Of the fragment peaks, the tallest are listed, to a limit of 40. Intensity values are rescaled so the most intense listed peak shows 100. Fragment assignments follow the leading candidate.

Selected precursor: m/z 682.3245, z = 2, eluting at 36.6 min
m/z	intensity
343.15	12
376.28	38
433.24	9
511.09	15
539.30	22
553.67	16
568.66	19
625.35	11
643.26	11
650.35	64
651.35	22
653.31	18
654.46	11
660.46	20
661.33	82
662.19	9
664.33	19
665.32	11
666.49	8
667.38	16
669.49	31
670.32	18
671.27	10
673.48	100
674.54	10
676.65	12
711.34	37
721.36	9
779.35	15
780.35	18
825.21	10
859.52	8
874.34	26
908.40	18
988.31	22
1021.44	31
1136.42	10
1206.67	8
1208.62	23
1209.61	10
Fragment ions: 376.28: y1 +K[+229.1629], 539.30: y2 +Y, 711.34: y4 +GD, 874.34: y5 +Y, 1021.44: y6 +M[+15.9949], 1136.42: y7 +D, 568.66: y7 2+, 343.15: b3 +LND, 653.31: b5 +M[+15.9949]Y, 825.21: b7 +GD, 988.31: b8 +Y, 673.48: prec-H2O 2+
Leading candidate: LNDM[+15.9949]YGDYK[+229.1629]
Confidence: confident, 99%
Calculated mass: 1362.6329 Da
Precursor mass error: +1.2 ppm
Explained intensity: 40%
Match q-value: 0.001
Protein match: Monocarboxylate transporter 1 (SLC16A1, P53985)
Location: 412-420
Organism: Homo sapiens
Observed mass: 1362.634 Da
Order not fixed by the main ion series: L1-N2, G6-D7

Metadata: Source organism: Homo sapiens. The digestion used trypsin. Precursors were fragmented using CID; instrument: Orbitrap Fusion. Expect fragment mass errors of up to 0.5 m/z.